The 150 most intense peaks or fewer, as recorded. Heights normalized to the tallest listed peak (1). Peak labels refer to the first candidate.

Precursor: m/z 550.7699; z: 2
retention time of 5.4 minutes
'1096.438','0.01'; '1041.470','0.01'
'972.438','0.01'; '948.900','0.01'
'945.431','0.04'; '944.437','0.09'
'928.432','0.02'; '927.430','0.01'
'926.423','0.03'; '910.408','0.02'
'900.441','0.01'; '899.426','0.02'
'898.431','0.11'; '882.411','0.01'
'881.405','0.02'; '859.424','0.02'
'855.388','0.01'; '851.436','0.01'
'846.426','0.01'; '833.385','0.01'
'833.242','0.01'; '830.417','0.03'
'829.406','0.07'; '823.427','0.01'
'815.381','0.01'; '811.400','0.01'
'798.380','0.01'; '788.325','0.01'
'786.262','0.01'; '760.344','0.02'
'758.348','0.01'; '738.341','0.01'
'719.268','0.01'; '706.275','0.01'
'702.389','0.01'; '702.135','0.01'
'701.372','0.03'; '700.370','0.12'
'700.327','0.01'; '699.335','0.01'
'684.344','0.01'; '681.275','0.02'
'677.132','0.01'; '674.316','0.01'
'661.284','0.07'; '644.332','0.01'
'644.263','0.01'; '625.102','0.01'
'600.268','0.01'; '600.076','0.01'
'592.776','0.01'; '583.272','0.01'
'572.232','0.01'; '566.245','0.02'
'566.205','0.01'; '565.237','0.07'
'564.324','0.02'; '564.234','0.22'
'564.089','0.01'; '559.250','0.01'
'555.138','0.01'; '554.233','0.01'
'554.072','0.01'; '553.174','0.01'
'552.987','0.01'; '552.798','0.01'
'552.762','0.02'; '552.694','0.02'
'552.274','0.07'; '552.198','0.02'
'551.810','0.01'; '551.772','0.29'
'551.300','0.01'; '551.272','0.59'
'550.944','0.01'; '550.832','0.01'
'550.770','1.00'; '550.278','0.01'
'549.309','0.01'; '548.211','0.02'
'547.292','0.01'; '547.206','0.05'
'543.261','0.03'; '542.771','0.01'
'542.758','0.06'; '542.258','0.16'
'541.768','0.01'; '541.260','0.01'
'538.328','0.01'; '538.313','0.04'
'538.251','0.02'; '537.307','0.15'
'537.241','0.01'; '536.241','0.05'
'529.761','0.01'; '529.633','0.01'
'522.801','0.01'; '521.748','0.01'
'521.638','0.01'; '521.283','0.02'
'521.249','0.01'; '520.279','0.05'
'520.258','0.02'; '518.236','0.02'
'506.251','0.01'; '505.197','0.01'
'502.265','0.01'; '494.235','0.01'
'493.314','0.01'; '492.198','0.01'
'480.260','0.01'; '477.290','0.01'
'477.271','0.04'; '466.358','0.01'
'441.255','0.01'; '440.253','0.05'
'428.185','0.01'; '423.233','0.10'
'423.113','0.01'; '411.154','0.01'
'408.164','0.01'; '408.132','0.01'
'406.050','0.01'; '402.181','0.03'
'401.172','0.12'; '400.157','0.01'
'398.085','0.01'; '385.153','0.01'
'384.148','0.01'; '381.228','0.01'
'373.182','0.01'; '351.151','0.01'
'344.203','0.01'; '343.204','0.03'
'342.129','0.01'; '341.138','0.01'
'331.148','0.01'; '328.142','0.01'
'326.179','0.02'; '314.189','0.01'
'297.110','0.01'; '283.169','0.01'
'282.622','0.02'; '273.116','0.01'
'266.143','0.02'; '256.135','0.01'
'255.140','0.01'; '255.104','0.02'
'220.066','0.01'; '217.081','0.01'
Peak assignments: y3 +PAR (343.204), y4 +P (440.253), y5 +P (537.307), y6 +Y (700.370), y7 +E (829.406), y8 +D (944.437), b3 +RDE (401.172), b4 +Y (564.234), b4^2 (282.622), b5 +P (661.284), b5^2 (331.148), b7 +PP (855.388), b8 +A (926.423), y3-NH3 (326.179), y4-NH3 (423.233), y5-NH3 (520.279), y7-H2O (811.400), b2-NH3 (255.104), b3-NH3 (384.148), b4-NH3 (547.206), b5-NH3 (644.263), a3 (373.182), a4 (536.241), a8 (898.431), precursor-H2O^2 (541.768), precursor-NH3^2 (542.258), precursor^2 (550.770), internal DEY (408.132), y4 iso1 (441.255), y5-NH3 iso1 (521.283), a4 iso1 (537.241), y5 iso1 (538.313), precursor-NH3^2 iso1 (542.758), precursor-NH3^2 iso2 (543.261), b4-NH3 iso1 (548.211), precursor^2 iso1 (551.272), precursor^2 iso2 (551.772), precursor^2 iso3 (552.274), b4 iso1 (565.237), b4 iso2 (566.245), y6 iso1 (701.372), b8 iso1 (927.430)
Proposed sequence: RDEYPPPAR
Match probability: 0.99
Lower-ranked matches: none
Molecular formula: C48H73N15O15; Backbone bonds with an ion: 8 of 8; Observed mass: 1099.525 Da

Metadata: Sample details: organism: Macaca fascicularis; material: sperm. The protease used was trypsin. Data were collected on timsTOF Pro.